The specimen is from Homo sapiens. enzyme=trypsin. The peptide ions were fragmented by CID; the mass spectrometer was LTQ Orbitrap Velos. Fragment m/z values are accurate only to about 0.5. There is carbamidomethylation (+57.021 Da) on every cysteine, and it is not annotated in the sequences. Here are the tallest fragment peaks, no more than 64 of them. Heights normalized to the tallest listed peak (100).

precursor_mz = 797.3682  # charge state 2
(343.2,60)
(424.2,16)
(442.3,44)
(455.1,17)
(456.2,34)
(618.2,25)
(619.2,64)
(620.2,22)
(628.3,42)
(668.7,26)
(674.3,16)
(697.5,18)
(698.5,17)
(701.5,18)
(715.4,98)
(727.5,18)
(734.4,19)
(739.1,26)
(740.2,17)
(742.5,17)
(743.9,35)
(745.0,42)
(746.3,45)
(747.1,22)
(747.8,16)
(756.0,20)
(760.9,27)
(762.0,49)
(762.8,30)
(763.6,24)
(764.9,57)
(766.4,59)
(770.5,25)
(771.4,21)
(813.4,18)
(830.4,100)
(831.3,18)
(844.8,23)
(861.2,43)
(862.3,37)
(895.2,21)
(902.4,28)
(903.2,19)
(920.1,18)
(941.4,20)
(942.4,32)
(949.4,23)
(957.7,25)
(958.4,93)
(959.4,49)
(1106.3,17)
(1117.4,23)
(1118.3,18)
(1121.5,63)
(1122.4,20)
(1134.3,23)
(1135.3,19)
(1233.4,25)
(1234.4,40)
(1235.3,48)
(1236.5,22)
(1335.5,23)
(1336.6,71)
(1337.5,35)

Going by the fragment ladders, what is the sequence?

Since the precursor at m/z 797.3682 has charge 2+, its neutral mass is 1592.722 Da.

y fragments, read from the C-terminus, starting with one water and one proton (19.018):
y ion 343.2: +324.2 = a gap, not read here
y ion 442.3: +99.1 = V
y ion 628.3: +186.0 = W
y ion 715.4: +87.1 = S
y ion 830.4: +115.0 = D
y ion 958.4: +128.0 = K/Q
y ion 1121.5: +163.1 = Y
y ion 1235.3: +113.8 = N
y ion 1336.6: +101.3 = T
Whole peptide (MH+) minus the last y ion: 257.1 = a gap, perhaps A + W, or C(+57.02) + P, or E + K/Q, or R + T

Combined: <gap 257.1>TNY(K/Q)DSWV<gap 324.2>. These steps give only the mass of each gap.

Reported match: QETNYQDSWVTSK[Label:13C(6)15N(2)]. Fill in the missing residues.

Gap 257.1 -> QE (257.101)
Gap 324.2 -> TSK[Label:13C(6)15N(2)] (324.189)
Whole peptide: calculated 1592.720 Da, measured 1592.722.

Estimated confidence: very strong, 99%
Annotated peaks:
| m/z | ion |
|---|---|
| 343.2 | y3 |
| 442.3 | y4 |
| 628.3 | y5 |
| 715.4 | y6 |
| 830.4 | y7 |
| 958.4 | y8 |
| 1121.5 | y9 |
| 1235.3 | y10 |
| 1336.6 | y11 |
| 668.7 | y11^2+ |
| 424.2 | y4-H2O |
| 813.4 | y7-NH3 |
| 941.4 | y8-NH3 |
| 455.1 | b4-H2O |
| 619.2 | b5-NH3 |
| 746.3 | b6-H2O |
| 949.4 | b8-NH3 |
| 1134.3 | b9-H2O |
| 1233.4 | b10-H2O |
| 1335.5 | b11-NH3 |
| 618.2 | b5-H2O or y10^2+ |
| 620.2 | b5-NH3 isotope |
| 747.1 | b6-H2O isotope |
| 831.3 | y7 isotope |
| 959.4 | y8 isotope |
| 1122.4 | y9 isotope |
| 1135.3 | b9-H2O isotope |
| 1236.5 | y10 isotope |
| 1337.5 | y11 isotope |